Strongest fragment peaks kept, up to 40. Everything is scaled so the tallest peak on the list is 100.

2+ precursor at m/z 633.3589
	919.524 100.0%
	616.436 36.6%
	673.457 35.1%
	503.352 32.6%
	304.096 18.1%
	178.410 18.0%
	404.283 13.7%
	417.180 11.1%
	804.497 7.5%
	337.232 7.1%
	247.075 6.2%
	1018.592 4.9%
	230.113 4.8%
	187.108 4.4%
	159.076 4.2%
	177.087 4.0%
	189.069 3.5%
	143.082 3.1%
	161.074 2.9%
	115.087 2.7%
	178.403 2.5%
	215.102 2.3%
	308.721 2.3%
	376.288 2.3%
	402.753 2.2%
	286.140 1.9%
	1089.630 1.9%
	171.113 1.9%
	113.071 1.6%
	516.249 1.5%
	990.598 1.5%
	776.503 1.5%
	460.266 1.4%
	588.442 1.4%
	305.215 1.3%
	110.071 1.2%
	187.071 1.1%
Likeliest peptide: (+304.21)-VVIGMDVAAS (confident)
Chemical formula: C49[13C]7H97N11[15N]2O17S
Calculated monoisotopic mass: 1264.7022 Da
Share of listed intensity explained: 89%
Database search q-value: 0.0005
Identified fragments:
* 115.087 = int(AA-CO)
* 143.082 = int(AA)
* 159.076 = y2-H2O+
* 161.074 = int(GM-CO)
* 171.113 = int(IG)
* 177.087 = y2+
* 187.108 = int(DV-CO)
* 189.069 = int(GM)
* 215.102 = int(DV)
* 230.113 = y3-H2O+
* 247.075 = int(MD)
* 286.140 = int(DVA)
* 304.096 = int(GMD)
* 305.215 = intact tag
* 376.288 = a1+
* 404.283 = b1+
* 417.180 = int(IGMD)
* 503.352 = b2+
* 588.442 = a3+
* 616.436 = b3+
* 673.457 = b4+
* 776.503 = a5+
* 804.497 = b5+
* 919.524 = b6+
* 990.598 = a7+
* 1018.592 = b7+
* 1089.630 = b8+

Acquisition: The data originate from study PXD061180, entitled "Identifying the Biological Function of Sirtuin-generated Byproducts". The sample was taken from Homo sapiens. Sample details: strain: HCT116; material: cell lysate; extract: soluble fraction after 48-58 °C heat gradient; multiplexed treatments: water control, O-acetyl-ADP-ribose, ADP-ribose, nicotinamide, NAD, AMP (1 mM each). Protein cleavage by trypsin. Acquisition: HCD on Orbitrap Fusion Lumos.